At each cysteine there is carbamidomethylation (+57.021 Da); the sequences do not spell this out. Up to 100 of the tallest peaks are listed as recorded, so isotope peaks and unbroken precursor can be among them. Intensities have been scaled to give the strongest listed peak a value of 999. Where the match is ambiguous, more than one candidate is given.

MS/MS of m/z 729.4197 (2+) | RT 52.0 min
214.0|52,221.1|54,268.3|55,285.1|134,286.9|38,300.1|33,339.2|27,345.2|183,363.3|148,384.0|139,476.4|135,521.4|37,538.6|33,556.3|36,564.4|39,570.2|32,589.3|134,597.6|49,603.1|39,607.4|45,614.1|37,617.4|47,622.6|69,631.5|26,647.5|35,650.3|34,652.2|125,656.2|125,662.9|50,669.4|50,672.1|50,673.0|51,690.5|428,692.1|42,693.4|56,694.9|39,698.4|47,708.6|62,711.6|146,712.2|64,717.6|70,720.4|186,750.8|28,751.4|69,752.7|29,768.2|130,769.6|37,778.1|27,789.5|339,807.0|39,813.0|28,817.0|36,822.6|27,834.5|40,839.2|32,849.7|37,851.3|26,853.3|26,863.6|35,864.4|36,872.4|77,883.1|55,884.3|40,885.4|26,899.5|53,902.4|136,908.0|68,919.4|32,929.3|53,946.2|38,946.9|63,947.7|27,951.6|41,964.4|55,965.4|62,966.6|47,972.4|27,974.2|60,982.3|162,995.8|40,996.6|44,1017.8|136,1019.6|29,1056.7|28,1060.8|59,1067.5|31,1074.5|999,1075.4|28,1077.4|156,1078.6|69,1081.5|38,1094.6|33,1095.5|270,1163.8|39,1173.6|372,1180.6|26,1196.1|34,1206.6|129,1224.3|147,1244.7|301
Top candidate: VNAVGDLVTLIESK (confidence 0.99)
Modifications: none
Formula: C64H112N16O22
Calculated mass: 1456.8137 Da
Error: +7.6 ppm
Share of listed intensity explained: 60%
Backbone bonds with an ion: 10 of 13
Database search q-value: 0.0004
Neutral mass: 1456.825 Da
Residues whose order the peaks leave open: V1-N2, E12-K14
Fragment annotation: 363.3: y3, 476.4: y4, 589.3: y5, 690.5: y6, 789.5: y7, 902.4: y8, 1017.8: y9, 1074.5: y10, 1173.6: y11, 1244.7: y12, 214.0: b2, 285.1: b3, 384.0: b4, 556.3: b6, 669.4: b7, 768.2: b8, 982.3: b10, 1095.5: b11, 345.2: y3-H2O, 652.2: b7-NH3, 751.4: b8-NH3, 851.3: b9-H2O, 964.4: b10-H2O, 1077.4: b11-H2O, 1206.6: b12-H2O, 720.4: parent-H2O(2+), 1075.4: y10 iso1

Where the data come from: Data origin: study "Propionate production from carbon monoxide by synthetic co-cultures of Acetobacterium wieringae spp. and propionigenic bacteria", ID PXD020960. The study covers Acetobacterium wieringae and Anaerotignum neopropionicum DSM 3847. The enzyme used for digestion was trypsin. Peptides were fragmented with CID and the spectra were recorded on LTQ Orbitrap. MS2 resolution: low (0.5 m/z tolerance).